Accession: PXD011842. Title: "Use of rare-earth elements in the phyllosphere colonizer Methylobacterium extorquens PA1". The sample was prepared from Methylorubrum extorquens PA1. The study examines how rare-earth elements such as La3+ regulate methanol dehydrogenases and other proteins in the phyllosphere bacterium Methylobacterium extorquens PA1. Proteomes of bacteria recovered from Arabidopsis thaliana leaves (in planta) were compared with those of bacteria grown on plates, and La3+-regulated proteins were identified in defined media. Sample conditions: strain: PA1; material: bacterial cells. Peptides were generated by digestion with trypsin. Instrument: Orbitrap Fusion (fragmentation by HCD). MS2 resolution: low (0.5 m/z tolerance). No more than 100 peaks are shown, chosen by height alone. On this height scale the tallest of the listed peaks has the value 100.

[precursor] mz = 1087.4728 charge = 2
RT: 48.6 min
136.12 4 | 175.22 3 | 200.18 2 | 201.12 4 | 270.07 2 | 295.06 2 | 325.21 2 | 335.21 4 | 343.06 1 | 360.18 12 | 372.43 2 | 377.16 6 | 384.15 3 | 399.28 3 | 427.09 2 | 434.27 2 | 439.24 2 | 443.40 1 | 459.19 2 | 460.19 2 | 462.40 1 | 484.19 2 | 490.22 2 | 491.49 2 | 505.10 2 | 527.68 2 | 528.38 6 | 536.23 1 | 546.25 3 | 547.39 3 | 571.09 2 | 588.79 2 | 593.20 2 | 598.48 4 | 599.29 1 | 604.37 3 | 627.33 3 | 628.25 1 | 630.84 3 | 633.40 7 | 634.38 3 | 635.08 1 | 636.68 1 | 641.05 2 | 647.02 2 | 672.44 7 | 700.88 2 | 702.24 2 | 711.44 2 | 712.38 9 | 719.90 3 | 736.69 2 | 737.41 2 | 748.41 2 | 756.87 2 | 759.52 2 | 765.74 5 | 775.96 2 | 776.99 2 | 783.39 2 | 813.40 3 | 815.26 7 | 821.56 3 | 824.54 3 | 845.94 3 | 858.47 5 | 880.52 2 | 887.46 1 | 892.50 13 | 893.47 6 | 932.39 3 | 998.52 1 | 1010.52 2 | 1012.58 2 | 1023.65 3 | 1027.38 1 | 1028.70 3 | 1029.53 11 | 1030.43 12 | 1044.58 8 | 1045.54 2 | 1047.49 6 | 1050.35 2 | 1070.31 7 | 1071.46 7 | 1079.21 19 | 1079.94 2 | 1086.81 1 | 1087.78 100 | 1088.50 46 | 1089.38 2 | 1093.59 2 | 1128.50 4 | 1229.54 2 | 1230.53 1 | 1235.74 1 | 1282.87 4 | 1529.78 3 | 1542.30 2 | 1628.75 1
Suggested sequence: (-17.03)-QFAESVGENTVHGSDSADNAR [99%]
Chemical formula: C88H132N28O37
Calculated monoisotopic mass: 2172.9308 Da
Precursor mass error: +0.1 ppm
Intensity explained: 21%
Bonds covered: 12 of 20
Protein: Nucleoside diphosphate kinase (ndk, A9W4A4)
Residues: 106-126
Organism: Methylorubrum extorquens
Neutral mass: 2172.931 Da
Residues the ladder does not order: Q1-E4, S5-V6, G13-S14, S16-D18, N19-A20
Peak annotations:
  175.22 y1
  360.18 y3
  459.19 b4
  627.33 b6-H2O
  633.40 y6
  634.38 y6 13C
  672.44 y13(2+)
  702.24 b7
  748.41 y7
  765.74 y15(2+)
  813.40 b8-H2O
  858.47 y17(2+)
  892.50 y9
  893.47 y9 13C
  1012.58 y10-NH3
  1029.53 y10
  1128.50 y11
  1229.54 y12
  1230.53 y12 13C
  1529.78 y15